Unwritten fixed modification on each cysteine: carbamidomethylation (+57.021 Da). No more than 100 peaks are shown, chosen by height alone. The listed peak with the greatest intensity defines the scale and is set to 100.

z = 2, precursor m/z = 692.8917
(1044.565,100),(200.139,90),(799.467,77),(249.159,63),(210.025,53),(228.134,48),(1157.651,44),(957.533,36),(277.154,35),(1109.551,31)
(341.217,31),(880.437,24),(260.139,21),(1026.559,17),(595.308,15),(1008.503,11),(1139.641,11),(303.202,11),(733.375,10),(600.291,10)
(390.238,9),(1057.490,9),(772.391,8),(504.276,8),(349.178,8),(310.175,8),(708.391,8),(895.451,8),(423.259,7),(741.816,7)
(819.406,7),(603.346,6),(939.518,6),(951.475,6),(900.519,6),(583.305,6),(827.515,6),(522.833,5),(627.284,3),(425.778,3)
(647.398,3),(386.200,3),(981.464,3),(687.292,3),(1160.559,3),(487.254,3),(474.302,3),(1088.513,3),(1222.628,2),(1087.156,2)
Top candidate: NLLSGTPVVTVER, probability 0.99
PTMs: none
Formula: C60H105N17O20
Mass error: -2.4 ppm
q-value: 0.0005
Protein match: Vitamin K-dependent protein Z (LOC106574654, A0A1S3MTM4)
Position in protein: 417-429
Annotation: 1044.565: y10, 200.139: a2, 799.467: y7, 228.134: b2, 1157.651: y11, 957.533: y9, 341.217: b3, 1026.559: y10-H2O, 1139.641: y11-H2O, 504.276: y4, 603.346: y5, 939.518: y9-H2O, 900.519: y8, 386.200: y3-NH3, 487.254: y4-NH3

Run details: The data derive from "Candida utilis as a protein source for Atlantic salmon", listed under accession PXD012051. Taxonomy: Salmo salar. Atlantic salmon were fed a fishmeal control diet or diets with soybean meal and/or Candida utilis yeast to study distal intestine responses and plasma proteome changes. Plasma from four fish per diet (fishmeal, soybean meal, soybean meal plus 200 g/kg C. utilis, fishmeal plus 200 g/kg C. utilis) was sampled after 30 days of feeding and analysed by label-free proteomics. Recorded for this sample: material: blood plasma. The peptides result from digestion with trypsin. Recorded on Q Exactive.